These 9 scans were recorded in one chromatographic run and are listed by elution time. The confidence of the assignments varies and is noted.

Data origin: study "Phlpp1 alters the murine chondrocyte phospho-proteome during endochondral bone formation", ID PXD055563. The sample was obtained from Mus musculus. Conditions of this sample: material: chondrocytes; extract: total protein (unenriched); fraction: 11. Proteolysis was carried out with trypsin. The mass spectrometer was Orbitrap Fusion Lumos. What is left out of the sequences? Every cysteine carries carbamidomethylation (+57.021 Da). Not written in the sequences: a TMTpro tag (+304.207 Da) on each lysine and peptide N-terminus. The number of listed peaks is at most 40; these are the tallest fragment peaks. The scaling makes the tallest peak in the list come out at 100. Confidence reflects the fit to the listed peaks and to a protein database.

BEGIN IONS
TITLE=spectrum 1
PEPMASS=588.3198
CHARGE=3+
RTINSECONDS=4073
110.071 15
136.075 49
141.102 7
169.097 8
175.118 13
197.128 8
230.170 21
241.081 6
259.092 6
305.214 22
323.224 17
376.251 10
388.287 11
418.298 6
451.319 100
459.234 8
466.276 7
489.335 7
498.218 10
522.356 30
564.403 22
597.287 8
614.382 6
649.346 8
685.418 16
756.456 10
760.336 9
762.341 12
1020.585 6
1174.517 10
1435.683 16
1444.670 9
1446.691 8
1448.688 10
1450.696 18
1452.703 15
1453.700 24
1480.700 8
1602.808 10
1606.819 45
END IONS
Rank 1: ALELDSNNEK with a sodium ion in place of a proton (+21.982 Da) (unlocalised)
Conf.: weak, 40%
Runners-up: LACRHERYPTR (very weak, 10%); something unlisted (weak, 50%)
Peak identities, taking the likeliest candidate: 305.214 cleaved tag, 376.251 b1, 451.319 y1, 459.234 y5++, 489.335 b2

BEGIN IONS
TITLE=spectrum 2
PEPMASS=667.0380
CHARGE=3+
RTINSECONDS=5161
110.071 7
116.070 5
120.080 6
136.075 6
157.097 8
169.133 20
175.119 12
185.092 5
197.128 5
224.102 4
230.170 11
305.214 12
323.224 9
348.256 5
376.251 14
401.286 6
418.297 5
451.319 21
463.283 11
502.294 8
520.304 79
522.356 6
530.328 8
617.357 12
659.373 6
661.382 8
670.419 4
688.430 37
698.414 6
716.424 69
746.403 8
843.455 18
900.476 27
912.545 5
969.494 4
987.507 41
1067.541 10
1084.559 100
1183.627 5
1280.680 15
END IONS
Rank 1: ASGPVPVPSGPSEELLR as its M+3 isotope
Conf.: strong, 90%
Mods: only the fixed ones
Peak identities: 157.097 internal-PS-CO, 169.133 internal-PV-CO, 175.119 y1, 185.092 internal-PS, 197.128 internal-PV, 305.214 cleaved tag, 348.256 a1, 376.251 b1, 401.286 y3, 463.283 b2, 502.294 b3-H2O, 520.304 b3, 530.328 y4, 617.357 b4, 659.373 y5, 688.430 a5, 698.414 b5-H2O, 716.424 b5, 746.403 y6, 843.455 y7, 900.476 y8, 912.545 b7, 969.494 y9-H2O, 987.507 y9, 1067.541 y10-NH3, 1084.559 y10, 1183.627 y11, 1280.680 y12

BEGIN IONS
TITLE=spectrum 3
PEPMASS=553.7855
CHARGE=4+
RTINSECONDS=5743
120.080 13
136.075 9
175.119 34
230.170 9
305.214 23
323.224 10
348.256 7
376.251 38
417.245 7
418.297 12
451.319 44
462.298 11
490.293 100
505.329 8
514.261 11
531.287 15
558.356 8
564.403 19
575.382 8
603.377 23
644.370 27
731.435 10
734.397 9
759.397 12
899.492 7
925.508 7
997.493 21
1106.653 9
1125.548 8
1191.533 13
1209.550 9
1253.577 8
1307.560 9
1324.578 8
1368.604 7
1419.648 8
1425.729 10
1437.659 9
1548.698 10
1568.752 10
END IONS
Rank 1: ANLQIDQINTDLNLER + a calcium ion in place of two protons (+37.947 Da) (site open)
Conf.: strong, 90%
Peak identities: 175.119 y1, 305.214 cleaved tag, 348.256 a1, 376.251 b1, 417.245 y3, 462.298 a2, 490.293 b2, 514.261 y4-NH3, 531.287 y4, 575.382 a3, 603.377 b3, 644.370 y5, 731.435 b4, 759.397 y6, 997.493 b6, 1125.548 b7, 1368.604 y11, 1568.752 b11

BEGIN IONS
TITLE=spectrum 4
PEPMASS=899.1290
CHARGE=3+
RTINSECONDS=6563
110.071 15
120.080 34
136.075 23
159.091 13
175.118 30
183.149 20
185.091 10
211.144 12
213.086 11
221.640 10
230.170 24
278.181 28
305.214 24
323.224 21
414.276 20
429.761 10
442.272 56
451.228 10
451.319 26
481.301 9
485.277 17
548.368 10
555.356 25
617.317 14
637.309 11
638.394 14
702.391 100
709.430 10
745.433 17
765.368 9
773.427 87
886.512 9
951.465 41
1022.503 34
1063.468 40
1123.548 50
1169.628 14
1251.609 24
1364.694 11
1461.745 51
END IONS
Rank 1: HLM(ox)ALTMDPLQTASVQWFER as its M+1 isotope
Conf.: very strong, 99%
Mods: oxidation on M3
Peak identities: 110.071 imm(H), 120.080 imm(F), 159.091 imm(W), 175.118 y1, 183.149 internal-PL-CO, 185.091 internal-DP-CO, 211.144 internal-PL, 213.086 internal-DP, 221.640 b1++, 278.181 b2++, 305.214 cleaved tag, 414.276 a1, 442.272 b1, 451.228 y3, 485.277 b6-H2O++, 555.356 b2, 617.317 b8++, 637.309 y4, 638.394 b3-CH4SO, 702.391 b3, 709.430 b4-CH4SO, 745.433 a4, 765.368 y5, 773.427 b4, 886.512 b5, 951.465 y7, 1022.503 y8, 1123.548 y9, 1169.628 b8-CH4SO, 1251.609 y10, 1364.694 y11, 1461.745 y12

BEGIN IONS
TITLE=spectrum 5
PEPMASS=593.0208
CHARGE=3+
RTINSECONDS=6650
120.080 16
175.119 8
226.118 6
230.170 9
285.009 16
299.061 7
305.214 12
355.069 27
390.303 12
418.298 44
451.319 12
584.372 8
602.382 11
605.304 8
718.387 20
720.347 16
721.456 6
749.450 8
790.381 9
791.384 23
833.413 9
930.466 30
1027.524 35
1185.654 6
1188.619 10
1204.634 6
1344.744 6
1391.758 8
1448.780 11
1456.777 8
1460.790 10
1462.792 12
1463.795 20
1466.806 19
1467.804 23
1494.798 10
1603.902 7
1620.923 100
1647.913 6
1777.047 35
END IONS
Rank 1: LVFLGLDNAGK, carrying a sodium ion in place of a proton (+21.982 Da) at an undetermined site
Conf.: very weak, 30%
Runners-up: something unlisted (moderate, 70%)
Peak identities: 120.080 imm(F), 305.214 cleaved tag, 390.303 a1, 418.298 b1, 451.319 y1, 1777.047 parent

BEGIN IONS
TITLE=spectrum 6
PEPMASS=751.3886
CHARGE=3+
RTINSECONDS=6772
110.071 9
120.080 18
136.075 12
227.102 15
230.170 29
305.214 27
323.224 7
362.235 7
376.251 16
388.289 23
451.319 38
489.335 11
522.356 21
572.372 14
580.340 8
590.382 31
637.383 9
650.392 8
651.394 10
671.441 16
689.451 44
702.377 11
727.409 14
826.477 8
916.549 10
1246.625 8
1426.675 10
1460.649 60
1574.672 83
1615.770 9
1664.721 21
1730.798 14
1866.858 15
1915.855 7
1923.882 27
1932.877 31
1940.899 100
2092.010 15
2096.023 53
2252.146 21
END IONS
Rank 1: GFAFVYFENVDDAK with a sodium ion in place of a proton (+21.982 Da) (unlocalised)
Conf.: strong, 90%
Peak identities: 120.080 imm(F), 136.075 imm(Y), 305.214 cleaved tag, 362.235 b1, 451.319 y1, 522.356 y2, 580.340 b3, 637.383 y3, 727.409 b4, 826.477 b5, 1426.675 y9, 1615.770 b11, 1730.798 b12, 2252.146 parent

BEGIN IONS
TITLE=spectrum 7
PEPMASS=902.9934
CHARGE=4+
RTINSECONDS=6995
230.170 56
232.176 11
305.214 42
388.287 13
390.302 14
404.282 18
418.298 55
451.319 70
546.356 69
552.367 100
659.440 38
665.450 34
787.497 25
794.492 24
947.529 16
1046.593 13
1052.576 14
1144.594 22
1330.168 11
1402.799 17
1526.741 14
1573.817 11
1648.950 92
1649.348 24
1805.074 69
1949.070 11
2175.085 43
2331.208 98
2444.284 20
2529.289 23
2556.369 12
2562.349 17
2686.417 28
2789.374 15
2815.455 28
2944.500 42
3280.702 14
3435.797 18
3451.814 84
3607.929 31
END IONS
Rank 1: LQIQCVVEDDKVGTDLLEEEITK + a sodium ion in place of a proton (+21.982 Da) (site open)
Conf.: strong, 90%
Peak identities: 305.214 cleaved tag, 390.302 a1, 418.298 b1, 451.319 y1, 546.356 b2, 552.367 y2, 659.440 b3, 665.450 y3, 787.497 b4, 794.492 y4, 947.529 b5, 1046.593 b6, 1052.576 y6, 1573.817 y11, 2331.208 b15, 2444.284 b16, 2686.417 b18, 2815.455 b19, 2944.500 b20

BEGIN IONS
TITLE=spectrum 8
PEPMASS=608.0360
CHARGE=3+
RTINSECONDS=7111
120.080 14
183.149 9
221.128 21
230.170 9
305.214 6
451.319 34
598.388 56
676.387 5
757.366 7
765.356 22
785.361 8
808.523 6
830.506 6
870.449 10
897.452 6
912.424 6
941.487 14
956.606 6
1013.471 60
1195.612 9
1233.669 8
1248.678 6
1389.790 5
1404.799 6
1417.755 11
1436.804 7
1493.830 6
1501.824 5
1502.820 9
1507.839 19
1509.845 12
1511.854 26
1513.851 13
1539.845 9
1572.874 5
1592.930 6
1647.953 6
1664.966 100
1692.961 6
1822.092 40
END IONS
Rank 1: LFTAESLIGLK + a sodium ion in place of a proton (+21.982 Da) (site open)
Conf.: very weak, 20%
Runners-up: LDYDQKK (very weak, 5%); something unlisted (moderate, 75%)
Peak identities, taking the likeliest candidate: 120.080 imm(F), 305.214 cleaved tag, 451.319 y1, 870.449 b5-H2O, 1404.799 y10, 1822.092 parent

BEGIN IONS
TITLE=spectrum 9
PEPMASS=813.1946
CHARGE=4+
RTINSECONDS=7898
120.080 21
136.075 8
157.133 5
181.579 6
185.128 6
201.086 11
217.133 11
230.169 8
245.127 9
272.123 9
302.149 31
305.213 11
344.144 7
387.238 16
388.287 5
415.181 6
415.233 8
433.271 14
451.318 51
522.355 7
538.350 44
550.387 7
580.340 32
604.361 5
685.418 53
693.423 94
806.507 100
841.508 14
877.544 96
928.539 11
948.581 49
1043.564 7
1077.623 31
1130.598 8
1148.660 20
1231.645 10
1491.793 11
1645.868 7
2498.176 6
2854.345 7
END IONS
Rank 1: QFLLAAEAIDDIPFGITSN(deam)SGVFSK
Conf.: very strong, 99%
Mods: deamidation on N19
Error: +0.8 ppm
Peak identities: 120.080 imm(F), 157.133 internal-LA-CO, 185.128 internal-LA, 201.086 internal-AE, 217.133 internal-PF-CO, 245.127 internal-PF, 272.123 internal-AAE, 302.149 internal-PFG, 305.213 cleaved tag, 344.144 internal-IDD, 415.181 internal-AIDD, 415.233 internal-IPFG, 433.271 b1, 451.318 y1, 538.350 y2, 580.340 b2, 685.418 y3, 693.423 b3, 806.507 b4, 841.508 y5, 877.544 b5, 928.539 y6, 948.581 b6, 1043.564 y7, 1077.623 b7, 1130.598 y8, 1148.660 b8, 1231.645 y9, 1491.793 b11, 1645.868 y13